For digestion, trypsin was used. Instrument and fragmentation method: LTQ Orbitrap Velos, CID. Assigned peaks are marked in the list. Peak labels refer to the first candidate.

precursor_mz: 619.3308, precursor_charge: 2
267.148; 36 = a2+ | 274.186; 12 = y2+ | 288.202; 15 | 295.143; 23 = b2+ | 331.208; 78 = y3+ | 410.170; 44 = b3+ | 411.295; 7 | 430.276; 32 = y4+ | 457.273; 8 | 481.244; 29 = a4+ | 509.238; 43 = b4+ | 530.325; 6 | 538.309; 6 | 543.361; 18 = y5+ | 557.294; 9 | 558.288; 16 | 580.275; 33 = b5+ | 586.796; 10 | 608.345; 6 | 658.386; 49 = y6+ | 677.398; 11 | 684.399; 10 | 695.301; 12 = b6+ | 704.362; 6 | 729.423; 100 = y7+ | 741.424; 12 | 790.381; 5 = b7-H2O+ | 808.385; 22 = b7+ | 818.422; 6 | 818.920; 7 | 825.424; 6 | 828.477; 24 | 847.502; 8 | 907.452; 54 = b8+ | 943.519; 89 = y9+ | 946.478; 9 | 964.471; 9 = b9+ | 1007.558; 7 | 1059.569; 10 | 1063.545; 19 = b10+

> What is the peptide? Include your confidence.
FFDVADLVGVR
Certainty: confident

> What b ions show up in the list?
b2, b3, b4, b5, b6, b7, b8, b9 and b10.

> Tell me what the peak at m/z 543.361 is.
The signal at m/z 543.361 corresponds to y5+, namely the last 5 residues (LVGVR), charge 1+.

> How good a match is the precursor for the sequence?
Using the theoretical m/z of 619.3324, one obtains an error of -2.6 ppm.

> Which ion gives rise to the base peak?
The ion observed at m/z 729.423 is y7+. It represents the last 7 residues (ADLVGVR), charge 1+.